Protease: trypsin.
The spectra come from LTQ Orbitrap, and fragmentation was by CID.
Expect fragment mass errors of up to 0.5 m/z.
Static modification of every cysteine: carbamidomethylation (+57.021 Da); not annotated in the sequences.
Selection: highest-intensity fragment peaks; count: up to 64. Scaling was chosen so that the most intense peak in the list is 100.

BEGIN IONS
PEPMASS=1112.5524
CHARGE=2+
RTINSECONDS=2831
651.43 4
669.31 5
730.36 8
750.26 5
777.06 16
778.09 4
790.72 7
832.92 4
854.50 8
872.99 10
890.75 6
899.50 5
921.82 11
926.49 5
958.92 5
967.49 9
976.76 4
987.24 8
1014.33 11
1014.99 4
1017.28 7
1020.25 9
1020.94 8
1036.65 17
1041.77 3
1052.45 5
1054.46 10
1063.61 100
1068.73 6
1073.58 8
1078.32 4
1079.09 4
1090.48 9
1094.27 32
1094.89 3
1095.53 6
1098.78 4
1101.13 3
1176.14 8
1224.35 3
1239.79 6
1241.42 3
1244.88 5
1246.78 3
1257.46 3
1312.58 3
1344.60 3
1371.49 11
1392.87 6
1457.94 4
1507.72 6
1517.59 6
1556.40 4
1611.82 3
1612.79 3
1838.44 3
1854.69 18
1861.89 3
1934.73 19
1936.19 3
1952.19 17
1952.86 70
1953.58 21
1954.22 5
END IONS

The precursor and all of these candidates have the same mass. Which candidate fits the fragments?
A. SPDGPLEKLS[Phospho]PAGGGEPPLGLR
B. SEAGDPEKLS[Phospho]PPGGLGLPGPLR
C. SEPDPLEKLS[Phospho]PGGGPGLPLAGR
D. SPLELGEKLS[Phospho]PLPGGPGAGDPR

The peptide is SPLELGEKLS[Phospho]PLPGGPGAGDPR (D). Looking at matched b and y ions, we get 2 for A, 2 for B, 2 for C and 14 for D.

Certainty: almost certain
Matched peaks: 669.31 is y7, 854.50 is b8, 899.50 is y18^2+, 967.49 is b9, 1020.25 is y21-98^2+ or y20^2+, 1036.65 is b10-98, 1063.61 is p-98^2+, 1073.58 is y12-17, 1090.48 is y12, 1246.78 is b12-98, 1257.46 is y13, 1344.60 is b12, 1457.94 is b15-98, 1611.82 is b17-98, 1612.79 is b17-98 isotope, 1854.69 is b20-98, 1934.73 is b20-18, 1952.19 is b21-98, 1952.86 is b20